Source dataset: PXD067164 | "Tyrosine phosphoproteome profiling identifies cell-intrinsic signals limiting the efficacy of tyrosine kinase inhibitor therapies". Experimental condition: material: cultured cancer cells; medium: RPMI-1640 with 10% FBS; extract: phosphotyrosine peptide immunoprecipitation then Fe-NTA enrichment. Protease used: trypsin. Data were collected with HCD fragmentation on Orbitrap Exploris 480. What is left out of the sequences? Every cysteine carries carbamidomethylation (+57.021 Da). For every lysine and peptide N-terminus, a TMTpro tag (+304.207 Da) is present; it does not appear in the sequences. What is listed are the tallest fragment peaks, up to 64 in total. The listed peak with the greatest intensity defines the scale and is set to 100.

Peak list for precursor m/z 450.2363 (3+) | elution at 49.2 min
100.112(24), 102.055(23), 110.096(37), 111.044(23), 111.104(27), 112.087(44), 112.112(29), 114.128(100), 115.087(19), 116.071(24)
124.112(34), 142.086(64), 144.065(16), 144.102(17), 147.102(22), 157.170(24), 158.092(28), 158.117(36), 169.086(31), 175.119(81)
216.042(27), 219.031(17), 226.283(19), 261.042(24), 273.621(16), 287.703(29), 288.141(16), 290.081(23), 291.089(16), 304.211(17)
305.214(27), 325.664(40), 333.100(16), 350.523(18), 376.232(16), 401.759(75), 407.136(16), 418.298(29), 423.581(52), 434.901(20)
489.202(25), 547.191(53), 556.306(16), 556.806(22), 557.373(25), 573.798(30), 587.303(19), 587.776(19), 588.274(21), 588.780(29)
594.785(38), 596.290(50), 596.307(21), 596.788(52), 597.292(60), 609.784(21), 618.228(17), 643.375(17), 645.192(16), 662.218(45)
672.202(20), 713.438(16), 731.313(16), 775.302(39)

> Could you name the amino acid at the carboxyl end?
Arginine (R)

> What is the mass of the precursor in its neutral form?
1347.687 Da [(m/z − 1.00728) × 3].

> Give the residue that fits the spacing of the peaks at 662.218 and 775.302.
Difference 113.084, in line with leucine or isoleucine (L/I) (residue mass 113.084).

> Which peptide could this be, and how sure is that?
* LRIDY(ph)ER (prob. 99%)

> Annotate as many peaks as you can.
E immonium at 102.055, R-NH3 immonium at 112.087, y_1-NH3 at 158.092, y_1 at 175.119, Y(ph) immonium at 216.042, b_2++ at 287.703, whole tag at 305.214, b_4++ at 401.759, b_1 at 418.298, y_3 at 547.191, b_2-NH3 at 557.373, y_4-NH3 at 645.192, y_4 at 662.218, y_5 at 775.302

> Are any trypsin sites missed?
1 found, after R2.

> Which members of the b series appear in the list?
b1, b2 and b4.